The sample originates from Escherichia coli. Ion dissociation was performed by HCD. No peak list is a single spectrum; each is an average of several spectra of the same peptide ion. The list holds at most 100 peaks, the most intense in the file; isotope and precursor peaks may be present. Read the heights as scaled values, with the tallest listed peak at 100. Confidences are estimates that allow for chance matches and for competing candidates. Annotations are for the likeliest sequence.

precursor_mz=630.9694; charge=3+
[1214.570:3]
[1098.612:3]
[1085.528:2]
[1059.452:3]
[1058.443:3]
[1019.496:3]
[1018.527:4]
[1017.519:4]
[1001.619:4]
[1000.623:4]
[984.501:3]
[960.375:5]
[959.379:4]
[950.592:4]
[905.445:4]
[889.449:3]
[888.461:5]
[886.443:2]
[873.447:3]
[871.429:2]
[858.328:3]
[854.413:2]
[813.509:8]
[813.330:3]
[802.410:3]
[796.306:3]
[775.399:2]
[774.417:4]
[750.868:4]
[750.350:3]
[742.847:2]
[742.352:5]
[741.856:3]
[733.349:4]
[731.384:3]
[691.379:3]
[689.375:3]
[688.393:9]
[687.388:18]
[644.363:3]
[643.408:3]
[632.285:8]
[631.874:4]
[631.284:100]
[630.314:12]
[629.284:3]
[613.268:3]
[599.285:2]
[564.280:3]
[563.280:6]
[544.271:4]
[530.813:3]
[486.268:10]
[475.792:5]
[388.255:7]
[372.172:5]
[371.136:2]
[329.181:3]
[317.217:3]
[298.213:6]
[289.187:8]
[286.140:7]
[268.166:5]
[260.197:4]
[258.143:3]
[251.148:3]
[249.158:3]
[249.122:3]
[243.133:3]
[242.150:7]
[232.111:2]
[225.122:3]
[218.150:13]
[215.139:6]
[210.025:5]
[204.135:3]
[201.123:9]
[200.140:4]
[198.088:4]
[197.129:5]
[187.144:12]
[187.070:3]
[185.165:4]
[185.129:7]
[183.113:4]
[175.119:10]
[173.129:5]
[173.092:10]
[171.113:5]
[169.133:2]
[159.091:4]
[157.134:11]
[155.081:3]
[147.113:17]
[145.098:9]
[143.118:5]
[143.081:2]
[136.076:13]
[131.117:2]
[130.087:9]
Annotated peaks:
y1-NH3: 130.087
y3++: 145.098
y1: 147.113
y2-H2O: 200.140
y2-NH3: 201.123
y2: 218.150
int(VAA): 242.150
int(IDG): 286.140
y3: 289.187
y4: 388.255
y7: 687.388
y7 isotope: 688.393
y8: 774.417
y9-NH3: 871.429
y9: 888.461
y10: 1019.496
Likeliest peptide: (cm)-ATIDGLENMNSPAMVAAK
ID confidence: high
Other candidates: ATIDGLENMNSPEMVAAK - very low
Modifications: carboxymethylation on the N-terminus; Calculated monoisotopic mass: 1889.8863 Da; Stretches of unproven order: A1-N8, P12-M14